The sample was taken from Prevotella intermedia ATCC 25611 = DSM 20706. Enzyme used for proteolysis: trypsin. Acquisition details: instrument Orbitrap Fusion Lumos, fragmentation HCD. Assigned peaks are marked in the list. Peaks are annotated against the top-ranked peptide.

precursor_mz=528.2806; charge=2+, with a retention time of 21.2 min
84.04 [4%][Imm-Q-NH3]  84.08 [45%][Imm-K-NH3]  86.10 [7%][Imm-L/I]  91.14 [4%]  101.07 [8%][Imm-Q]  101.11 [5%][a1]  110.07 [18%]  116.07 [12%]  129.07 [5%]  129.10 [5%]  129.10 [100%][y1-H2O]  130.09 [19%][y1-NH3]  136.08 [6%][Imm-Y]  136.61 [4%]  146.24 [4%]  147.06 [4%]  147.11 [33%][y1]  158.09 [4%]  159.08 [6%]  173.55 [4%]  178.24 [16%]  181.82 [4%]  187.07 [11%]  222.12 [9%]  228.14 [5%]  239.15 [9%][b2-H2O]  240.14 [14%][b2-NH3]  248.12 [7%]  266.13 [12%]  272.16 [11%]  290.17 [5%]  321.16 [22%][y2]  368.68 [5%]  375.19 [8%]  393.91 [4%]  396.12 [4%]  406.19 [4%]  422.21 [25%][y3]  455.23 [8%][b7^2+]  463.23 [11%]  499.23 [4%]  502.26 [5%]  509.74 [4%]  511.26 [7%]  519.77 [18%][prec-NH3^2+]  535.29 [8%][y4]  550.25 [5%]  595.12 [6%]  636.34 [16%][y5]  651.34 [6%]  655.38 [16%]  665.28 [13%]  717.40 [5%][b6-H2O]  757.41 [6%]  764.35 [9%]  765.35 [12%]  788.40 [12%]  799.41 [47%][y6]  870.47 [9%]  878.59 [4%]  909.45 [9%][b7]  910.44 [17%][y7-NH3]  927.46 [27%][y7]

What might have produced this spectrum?
KQYTLTC[Propionamide]K
Confidence: strong

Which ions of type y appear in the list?
y1, y2, y3, y4, y5, y6 and y7.